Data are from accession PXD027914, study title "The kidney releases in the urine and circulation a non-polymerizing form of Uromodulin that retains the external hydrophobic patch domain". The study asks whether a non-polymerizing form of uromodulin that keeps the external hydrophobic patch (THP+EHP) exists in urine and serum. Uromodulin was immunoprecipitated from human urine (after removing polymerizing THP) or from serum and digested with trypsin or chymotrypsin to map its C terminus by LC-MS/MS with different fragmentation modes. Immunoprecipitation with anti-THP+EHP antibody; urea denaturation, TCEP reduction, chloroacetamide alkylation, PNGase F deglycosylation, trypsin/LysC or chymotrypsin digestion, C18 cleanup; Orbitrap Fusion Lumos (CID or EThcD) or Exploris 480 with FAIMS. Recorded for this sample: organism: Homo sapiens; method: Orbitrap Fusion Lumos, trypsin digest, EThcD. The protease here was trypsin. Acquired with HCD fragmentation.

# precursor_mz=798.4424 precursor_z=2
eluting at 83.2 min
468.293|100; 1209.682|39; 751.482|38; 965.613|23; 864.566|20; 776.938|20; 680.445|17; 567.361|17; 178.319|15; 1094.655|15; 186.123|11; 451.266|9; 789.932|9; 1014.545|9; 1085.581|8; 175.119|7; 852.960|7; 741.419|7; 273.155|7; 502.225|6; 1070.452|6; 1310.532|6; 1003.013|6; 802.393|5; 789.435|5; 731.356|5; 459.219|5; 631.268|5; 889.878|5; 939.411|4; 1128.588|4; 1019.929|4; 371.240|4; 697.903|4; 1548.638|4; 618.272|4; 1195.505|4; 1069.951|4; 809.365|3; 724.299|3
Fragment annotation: y1 175.119 | int(GK) 186.123 | int(SGK) 273.155 | y3 371.240 | y4-NH3 451.266 | y4 468.293 | b5 502.225 | y5 567.361 | b6 631.268 | y6 680.445 | y13²⁺ 697.903 | y14²⁺ 741.419 | y7 751.482 | prec-H2O²⁺ 789.435 | prec-NH3²⁺ 789.932 | y8 864.566 | y9 965.613 | y10 1094.655 | b11 1128.588 | y11 1209.682
Potential peptides:
1) [Carbamyl]-ASGKDETIALVPPVR	90%
Mods: carbamylation on the N-terminus
Calculated mass: 1594.8679 Da
Error: +1.5 ppm
Observed mass: 1594.870 Da